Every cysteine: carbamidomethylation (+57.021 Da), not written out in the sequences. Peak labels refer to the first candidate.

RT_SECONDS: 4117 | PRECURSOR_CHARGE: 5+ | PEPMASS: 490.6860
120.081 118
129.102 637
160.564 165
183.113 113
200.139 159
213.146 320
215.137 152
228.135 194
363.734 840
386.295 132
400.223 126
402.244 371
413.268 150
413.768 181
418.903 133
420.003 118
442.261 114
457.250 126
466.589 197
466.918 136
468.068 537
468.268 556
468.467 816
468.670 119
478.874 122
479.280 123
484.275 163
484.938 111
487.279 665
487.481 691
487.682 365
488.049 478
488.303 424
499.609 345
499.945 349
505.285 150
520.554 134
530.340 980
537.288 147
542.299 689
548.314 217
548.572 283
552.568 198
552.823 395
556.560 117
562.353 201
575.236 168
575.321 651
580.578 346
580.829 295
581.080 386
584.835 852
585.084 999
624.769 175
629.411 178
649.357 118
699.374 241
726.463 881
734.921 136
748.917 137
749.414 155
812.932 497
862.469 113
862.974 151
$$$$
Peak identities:
  215.137 a2+
  363.734 y7++
  400.223 b9+++
  402.244 y4+
  413.268 y8++
  442.261 y19^5
  466.589 b11+++
  468.068 y20^5
  468.268 y20^5 isotope
  468.467 y20^5 2nd isotope
  468.670 y20^5 3rd isotope
  487.279 prec-NH3^5
  487.481 prec-NH3^5 isotope
  487.682 prec-NH3^5 2nd isotope
  499.609 b12+++
  499.945 b12+++ isotope
  530.340 y5+
  542.299 b13+++
  562.353 y11++
  575.321 b14+++
  629.411 y6+
  699.374 b11++
  726.463 y7+
  748.917 b12++
  749.414 b12++ isotope
  812.932 b13++
  862.469 b14++
  862.974 b14++ isotope
Ranking:
#1 LEEERRKKEQAVQVPVKGRGL, probability 90%
Formula: C105H185N35O32 | Mass error: +0.5 ppm | Intensity explained: 55% | Cleavages seen: 11 of 20 | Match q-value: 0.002 | Source protein: Protein PRRC2B (PRRC2B, Q5JSZ5) | Protein positions: 1574-1594 | Species: Homo sapiens | Precursor neutral mass: 2448.394 Da

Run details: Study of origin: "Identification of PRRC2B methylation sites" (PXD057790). Taxon: Homo sapiens. Cleavage enzyme: chymotrypsin. Tandem mass spectra were obtained on Q Exactive by means of HCD fragmentation.